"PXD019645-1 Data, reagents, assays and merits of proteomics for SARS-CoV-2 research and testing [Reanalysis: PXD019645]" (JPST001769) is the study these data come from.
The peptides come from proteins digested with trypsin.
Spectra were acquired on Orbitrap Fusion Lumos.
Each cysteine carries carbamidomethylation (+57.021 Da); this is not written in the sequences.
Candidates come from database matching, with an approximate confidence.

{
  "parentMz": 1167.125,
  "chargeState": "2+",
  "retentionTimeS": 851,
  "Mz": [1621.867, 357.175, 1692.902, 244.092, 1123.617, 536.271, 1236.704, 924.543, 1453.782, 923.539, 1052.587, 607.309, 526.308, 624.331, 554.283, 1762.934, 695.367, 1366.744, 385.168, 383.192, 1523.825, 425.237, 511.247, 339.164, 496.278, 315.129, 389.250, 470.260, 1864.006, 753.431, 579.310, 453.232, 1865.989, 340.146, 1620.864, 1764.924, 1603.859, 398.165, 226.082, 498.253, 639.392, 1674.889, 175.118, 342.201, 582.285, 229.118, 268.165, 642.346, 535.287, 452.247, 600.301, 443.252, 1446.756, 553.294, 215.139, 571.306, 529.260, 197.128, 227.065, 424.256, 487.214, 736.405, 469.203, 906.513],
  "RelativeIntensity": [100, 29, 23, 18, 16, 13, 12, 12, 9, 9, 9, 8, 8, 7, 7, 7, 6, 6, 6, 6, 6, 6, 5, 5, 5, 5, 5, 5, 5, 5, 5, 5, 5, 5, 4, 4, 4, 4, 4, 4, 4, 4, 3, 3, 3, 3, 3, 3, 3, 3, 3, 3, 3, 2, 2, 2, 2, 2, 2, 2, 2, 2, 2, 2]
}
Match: QDLLTAAPASEIAEGLNLHTIR (confidence 0.99)
Elemental formula: C101H169N29O34; Cleavages seen: 16 of 21; Order not fixed by the main ion series: Q1-D2, A9-E11, G15-L16, T20-I21
What each peak is: {"357.175": "b3", "244.092": "b2", "1123.617": "y10", "1236.704": "y11", "923.539": "y8", "1052.587": "y9", "526.308": "y4", "624.331": "b6-H2O", "554.283": "b5-NH3", "1762.934": "y17", "695.367": "b7-H2O", "385.168": "PASE internal", "1523.825": "y14", "339.164": "b3-H2O", "389.250": "y3", "470.260": "b4", "753.431": "y6", "453.232": "b4-NH3", "340.146": "b3-NH3", "1620.864": "y15", "226.082": "b2-H2O", "498.253": "PASEI internal", "639.392": "y5", "1674.889": "y16-NH3", "175.118": "y1", "342.201": "DLL internal", "229.118": "DL internal", "642.346": "b6", "452.247": "b4-H2O", "443.252": "DLLT internal", "553.294": "b5-H2O", "215.139": "LT internal", "571.306": "b5", "197.128": "LT-H2O internal", "227.065": "b2-NH3", "736.405": "y6-NH3", "906.513": "y8-NH3"}